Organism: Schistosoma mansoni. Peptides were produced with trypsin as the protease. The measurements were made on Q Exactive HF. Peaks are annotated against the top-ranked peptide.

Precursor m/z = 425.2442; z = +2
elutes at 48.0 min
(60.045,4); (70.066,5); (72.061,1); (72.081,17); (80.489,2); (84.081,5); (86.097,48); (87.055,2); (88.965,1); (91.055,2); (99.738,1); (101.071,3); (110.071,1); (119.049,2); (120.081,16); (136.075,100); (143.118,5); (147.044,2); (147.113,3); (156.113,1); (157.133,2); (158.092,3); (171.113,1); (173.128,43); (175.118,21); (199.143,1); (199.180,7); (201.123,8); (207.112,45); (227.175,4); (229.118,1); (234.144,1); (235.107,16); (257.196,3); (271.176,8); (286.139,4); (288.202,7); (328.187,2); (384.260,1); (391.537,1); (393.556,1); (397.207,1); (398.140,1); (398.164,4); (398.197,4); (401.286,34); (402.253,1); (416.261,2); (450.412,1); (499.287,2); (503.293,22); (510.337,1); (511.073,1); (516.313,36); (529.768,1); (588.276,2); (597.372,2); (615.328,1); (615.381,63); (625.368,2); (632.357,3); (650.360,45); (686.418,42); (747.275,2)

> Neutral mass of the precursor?
A neutral mass of 848.474 Da follows from (m/z − 1.00728) × 2.

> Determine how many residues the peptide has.
Residue count: 7.

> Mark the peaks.
175.118: y1 | 288.202: y2 | 401.286: y3 | 516.313: y4 | 615.381: y5 | 686.418: y6 | 235.107: b2 | 158.092: y1-NH3 | 271.176: y2-NH3 | 384.260: y3-NH3 | 499.287: y4-NH3 | 597.372: y5-H2O | 207.112: a2 | 143.118: int. AV-CO | 171.113: int. AV | 199.180: int. LL-CO | 201.123: int. DL-CO | 227.175: int. LL | 229.118: int. DL | 286.139: int. AVD | 328.187: int. VDL | 72.081: Imm-V | 86.097: Imm-L/I | 136.075: Imm-Y

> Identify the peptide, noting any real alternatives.
YAVDLLR (almost certain)

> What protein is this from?
Uncharacterized protein (A0A5K4F6N7), residues 37 to 43 (shared; other genes: 2).

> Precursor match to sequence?
The deviation from the calculated m/z of 425.2451 is -2.1 ppm.

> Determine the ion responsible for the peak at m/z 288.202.
The ion observed at m/z 288.202 is y2. It represents the last 2 residues (LR), charge 1+.